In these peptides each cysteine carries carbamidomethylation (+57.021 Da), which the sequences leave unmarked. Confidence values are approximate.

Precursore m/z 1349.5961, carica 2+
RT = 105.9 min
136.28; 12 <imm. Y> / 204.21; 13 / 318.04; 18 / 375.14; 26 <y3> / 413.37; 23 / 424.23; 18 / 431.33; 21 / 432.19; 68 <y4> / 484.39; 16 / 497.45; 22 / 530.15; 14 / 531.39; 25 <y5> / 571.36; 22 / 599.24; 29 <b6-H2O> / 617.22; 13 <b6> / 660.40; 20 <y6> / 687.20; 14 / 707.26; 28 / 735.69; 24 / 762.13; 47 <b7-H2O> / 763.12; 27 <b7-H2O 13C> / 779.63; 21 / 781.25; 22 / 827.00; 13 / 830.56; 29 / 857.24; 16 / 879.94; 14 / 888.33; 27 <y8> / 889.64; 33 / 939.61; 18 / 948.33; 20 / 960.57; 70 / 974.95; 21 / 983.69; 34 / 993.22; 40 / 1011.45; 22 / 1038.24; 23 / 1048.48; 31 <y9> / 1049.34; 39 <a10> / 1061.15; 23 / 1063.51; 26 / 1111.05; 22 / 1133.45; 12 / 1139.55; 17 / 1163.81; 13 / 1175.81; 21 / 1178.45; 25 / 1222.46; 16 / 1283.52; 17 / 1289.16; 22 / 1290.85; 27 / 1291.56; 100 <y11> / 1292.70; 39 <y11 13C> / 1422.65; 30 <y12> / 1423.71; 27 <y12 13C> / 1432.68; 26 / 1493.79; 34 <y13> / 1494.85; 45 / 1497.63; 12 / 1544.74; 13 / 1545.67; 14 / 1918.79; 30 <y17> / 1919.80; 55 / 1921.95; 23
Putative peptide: GELSDDYPSLQAMGWCNNEVGSLR
P(correct): 90%
PTMs: only the fixed ones
Molecular formula: C113H172N32O41S2
Theoretical neutral mass: 2697.1799 Da
Precursor mass error: -0.8 ppm
Share of listed intensity explained: 37%
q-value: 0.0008
Observed mass: 2697.178 Da

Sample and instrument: Sample: Danio rerio. Sample conditions: material: extracellular vesicles. The proteins were cleaved with trypsin. The spectra come from LTQ Orbitrap, and fragmentation was by HCD. Expect fragment mass errors of up to 0.5 m/z.